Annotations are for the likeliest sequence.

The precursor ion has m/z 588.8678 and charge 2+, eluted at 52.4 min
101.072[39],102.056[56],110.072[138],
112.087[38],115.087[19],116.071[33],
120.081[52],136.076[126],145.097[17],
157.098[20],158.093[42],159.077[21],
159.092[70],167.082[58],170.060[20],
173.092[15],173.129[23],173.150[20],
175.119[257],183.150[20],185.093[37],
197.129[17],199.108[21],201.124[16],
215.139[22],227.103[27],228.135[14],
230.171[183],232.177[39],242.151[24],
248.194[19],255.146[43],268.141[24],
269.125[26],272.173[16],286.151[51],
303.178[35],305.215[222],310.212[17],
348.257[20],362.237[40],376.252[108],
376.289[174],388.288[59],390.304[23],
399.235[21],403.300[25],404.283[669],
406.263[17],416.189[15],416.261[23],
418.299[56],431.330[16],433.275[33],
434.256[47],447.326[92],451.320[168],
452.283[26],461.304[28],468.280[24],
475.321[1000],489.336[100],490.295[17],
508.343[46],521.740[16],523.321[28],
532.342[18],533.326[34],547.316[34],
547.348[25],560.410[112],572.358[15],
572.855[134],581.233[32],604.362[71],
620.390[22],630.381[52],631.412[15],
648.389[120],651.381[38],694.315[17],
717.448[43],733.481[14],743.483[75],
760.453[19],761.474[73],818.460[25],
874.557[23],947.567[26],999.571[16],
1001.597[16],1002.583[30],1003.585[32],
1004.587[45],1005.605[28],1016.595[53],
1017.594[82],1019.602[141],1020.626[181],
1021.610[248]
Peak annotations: y1 175.119, y2 303.178, y3 416.261, y6 743.483, b1 434.256, b2 547.348, b3 648.389, b4 761.474, b5 874.557, y1-NH3 158.093, y2-NH3 286.151, y3-NH3 399.235, a1 406.263, a3 620.390, a4 733.481, imm(Q) 101.072, imm(E) 102.056, imm(R-NH3) 112.087, intact tag 305.215
Shortlist:
1. [TMTpro]-ELTIIQR (prob. 90%)
PTMs: a TMTpro tag on the N-terminus | Calculated mass: 1175.7199 Da | Precursor mass error: +1.0 ppm | Intensity explained: 18% | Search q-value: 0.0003 | Order not shown by the fragments: none

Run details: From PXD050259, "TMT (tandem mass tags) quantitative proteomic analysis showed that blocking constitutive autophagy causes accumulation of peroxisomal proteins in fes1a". In terms of species, the sample is from Arabidopsis thaliana. Sample conditions: material: seedlings; medium: MS solid medium. The protease used was trypsin. Tandem mass spectra were obtained on Q Exactive HF by means of HCD fragmentation.